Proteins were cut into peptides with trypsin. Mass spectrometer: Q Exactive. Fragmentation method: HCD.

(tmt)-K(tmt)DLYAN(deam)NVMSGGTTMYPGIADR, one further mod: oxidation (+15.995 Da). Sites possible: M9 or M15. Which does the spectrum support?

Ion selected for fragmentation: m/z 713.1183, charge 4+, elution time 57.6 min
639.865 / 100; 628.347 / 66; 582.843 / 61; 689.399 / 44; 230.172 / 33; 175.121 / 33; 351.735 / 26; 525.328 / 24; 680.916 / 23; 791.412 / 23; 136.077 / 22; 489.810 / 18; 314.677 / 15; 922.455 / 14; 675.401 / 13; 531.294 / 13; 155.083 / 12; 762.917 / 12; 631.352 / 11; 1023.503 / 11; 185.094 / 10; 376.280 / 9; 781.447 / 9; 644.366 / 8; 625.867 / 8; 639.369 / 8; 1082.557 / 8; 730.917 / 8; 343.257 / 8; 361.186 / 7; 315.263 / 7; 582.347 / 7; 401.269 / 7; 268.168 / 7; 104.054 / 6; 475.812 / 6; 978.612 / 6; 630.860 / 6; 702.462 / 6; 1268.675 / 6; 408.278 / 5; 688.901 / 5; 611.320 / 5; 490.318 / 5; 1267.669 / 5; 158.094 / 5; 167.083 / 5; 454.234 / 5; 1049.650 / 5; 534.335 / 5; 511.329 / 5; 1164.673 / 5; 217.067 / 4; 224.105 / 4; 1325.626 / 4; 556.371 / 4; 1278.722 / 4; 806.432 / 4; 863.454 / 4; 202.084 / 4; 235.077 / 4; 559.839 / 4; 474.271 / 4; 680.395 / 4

The modification must be on M9, not on M15, to fit b9²⁺ at 762.917, y8 at 922.455 and y9 at 1023.503. The modification sits at M9, so the peptide is (tmt)-K(tmt)DLYAN(deam)NVM(ox)SGGTTMYPGIADR.

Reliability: 95%
Peaks accounted for:
104.054	Imm-M
136.077	Imm-Y
155.083	int(PG)
158.094	y1-NH3
175.121	y1
202.084	int(SGG)
217.067	int(M(ox)S-H2O)
230.172	cleaved tag
235.077	int(M(ox)S)
268.168	int(PGI)
314.677	y6²⁺
351.735	b2²⁺
361.186	y3
408.278	b3²⁺
454.234	int(PGIAD)
474.271	y4
489.810	b4²⁺
525.328	b5²⁺
531.294	y5
582.843	b6²⁺
611.320	y6-NH3
628.347	y6
630.860	b7-H2O²⁺
631.352	b7-NH3²⁺
639.865	b7²⁺
680.395	b8-H2O²⁺
689.399	b8²⁺
702.462	b2
762.917	b9²⁺
791.412	y7
806.432	b10²⁺
863.454	b12²⁺
922.455	y8
978.612	b4
1023.503	y9
1049.650	b5
1164.673	b6
1278.722	b7
1325.626	y13